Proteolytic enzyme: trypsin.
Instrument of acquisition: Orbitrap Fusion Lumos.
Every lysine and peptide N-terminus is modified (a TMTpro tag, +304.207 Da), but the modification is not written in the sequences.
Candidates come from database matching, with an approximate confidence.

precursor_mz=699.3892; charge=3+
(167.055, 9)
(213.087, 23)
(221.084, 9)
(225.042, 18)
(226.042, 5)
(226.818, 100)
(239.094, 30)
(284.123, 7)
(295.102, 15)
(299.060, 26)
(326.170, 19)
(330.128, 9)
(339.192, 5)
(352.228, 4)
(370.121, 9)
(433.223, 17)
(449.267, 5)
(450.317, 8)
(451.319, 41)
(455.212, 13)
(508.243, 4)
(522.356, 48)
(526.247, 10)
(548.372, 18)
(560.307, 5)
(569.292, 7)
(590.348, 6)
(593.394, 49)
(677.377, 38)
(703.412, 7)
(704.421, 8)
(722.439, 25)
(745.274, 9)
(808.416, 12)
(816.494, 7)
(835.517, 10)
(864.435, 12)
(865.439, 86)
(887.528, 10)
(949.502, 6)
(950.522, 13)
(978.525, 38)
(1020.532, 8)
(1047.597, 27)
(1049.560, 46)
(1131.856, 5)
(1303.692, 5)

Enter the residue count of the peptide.
Residue count: 15.

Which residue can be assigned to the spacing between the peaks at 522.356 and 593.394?
The spacing comes out at 71.038. That corresponds to alanine (A), residue mass 71.037.

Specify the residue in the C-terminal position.
It is lysine (K).

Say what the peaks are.
865.439  b_6
593.394  y_3
522.356  y_2
1049.560  b_8
451.319  y_1
978.525  b_7
677.377  b_4
1047.597  y_7
722.439  y_4
213.087  internal PD
326.170  internal PDL
455.212  internal PDLE
950.522  a_7
808.416  b_5
526.247  internal PDLEA
835.517  y_5
704.421  y_4-H2O
284.123  internal APD
449.267  b_2

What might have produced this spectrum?
GSVEMGIAPDLEAAK [99%]
Likely co-fragmented peptide: GIDMLDAPVSGGEPK (3+, m/z 698.72): y_2 548.372, b_3 590.348, b_6 949.502, b_7 1020.532, b_10 1303.692